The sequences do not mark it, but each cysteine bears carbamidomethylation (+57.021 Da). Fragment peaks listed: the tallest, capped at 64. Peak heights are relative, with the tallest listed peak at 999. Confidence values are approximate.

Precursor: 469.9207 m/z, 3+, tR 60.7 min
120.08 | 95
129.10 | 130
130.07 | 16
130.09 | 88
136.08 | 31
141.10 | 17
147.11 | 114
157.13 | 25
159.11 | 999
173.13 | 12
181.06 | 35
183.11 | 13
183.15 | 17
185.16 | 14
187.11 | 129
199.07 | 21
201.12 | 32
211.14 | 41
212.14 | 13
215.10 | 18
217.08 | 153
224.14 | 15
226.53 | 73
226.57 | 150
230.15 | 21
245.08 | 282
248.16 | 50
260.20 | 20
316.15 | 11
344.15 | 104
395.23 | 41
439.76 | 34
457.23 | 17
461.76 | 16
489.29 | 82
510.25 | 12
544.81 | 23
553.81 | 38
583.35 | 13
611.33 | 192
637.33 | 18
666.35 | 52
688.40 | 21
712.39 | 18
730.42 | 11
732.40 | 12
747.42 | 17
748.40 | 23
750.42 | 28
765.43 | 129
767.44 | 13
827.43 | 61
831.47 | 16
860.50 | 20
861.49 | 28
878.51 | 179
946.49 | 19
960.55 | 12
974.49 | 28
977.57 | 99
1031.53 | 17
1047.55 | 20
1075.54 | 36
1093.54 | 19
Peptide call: SVDEVIVRDFTK
Probability correct: 0.99
Mods: none
Chemical formula: C62H102N16O21
Explained intensity: 78%
Precursor neutral mass: 1406.740 Da
Order not fixed by the main ion series: S1-V2
Labelled peaks: 120.08 [Imm-F], 129.10 [y1-H2O], 130.09 [y1-NH3], 147.11 [y1], 159.11 [a2], 187.11 [b2], 215.10 [internal-VD], 217.08 [internal-DE-CO], 230.15 [y2-H2O], 245.08 [internal-DE], 248.16 [y2], 344.15 [internal-VDE], 395.23 [y3], 439.76 [y7²⁺], 457.23 [internal-DEVI], 489.29 [y8²⁺], 510.25 [y4], 544.81 [y9-H2O²⁺], 553.81 [y9²⁺], 611.33 [y10²⁺], 666.35 [y5], 747.42 [y6-H2O], 748.40 [y6-NH3], 765.43 [y6], 860.50 [y7-H2O], 861.49 [y7-NH3], 878.51 [y7], 960.55 [y8-NH3], 977.57 [y8]

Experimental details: The sample under study is from Fervidobacterium pennivorans DSM 9078. Recorded for this sample: strain: DSM 9078; genome: CP003260. Enzyme used for proteolysis: trypsin. These spectra were measured on Orbitrap Exploris 480.